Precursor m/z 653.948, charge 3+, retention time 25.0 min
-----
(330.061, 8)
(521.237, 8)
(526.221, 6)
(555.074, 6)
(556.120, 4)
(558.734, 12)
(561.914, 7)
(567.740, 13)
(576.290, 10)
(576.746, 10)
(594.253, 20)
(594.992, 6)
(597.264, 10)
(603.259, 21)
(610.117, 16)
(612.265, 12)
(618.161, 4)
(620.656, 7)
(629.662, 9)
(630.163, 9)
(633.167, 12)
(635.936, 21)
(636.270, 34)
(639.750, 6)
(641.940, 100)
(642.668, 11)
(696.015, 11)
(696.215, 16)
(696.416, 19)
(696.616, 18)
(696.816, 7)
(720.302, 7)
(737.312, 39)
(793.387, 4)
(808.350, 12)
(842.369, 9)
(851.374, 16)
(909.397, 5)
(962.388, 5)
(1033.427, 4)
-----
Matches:
* EEPAAHDTEATATDYHTT | 0.90
Mods: none
Molecular formula: C81H118N22O35
Theoretical neutral mass: 1958.8130 Da
Matched intensity: 36%
Source protein: Band 3 anion transport protein (SLC4A1, P02730)
Location: 32-49
Species: Homo sapiens
Observed mass: 1958.822 Da
Stretches of unproven order: P3-A10, Y15-T18
Peak labels: 737.312 [y6] | 636.270 [y5] | 603.259 [b12-H2O++] | 851.374 [y16++] | 567.740 [b11-H2O++] | 612.265 [b12++] | 808.350 [y7] | 576.746 [b11++] | 842.369 [y16-H2O++] | 521.237 [y4] | 720.302 [b14++] | 526.221 [b10++] | 909.397 [y8] | 962.388 [b9-H2O] | 1033.427 [b10-H2O]

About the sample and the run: Taxon: Homo sapiens. Peptides analyzed as is, no protease digest. The experiment used LTQ Orbitrap Elite as its mass spectrometer.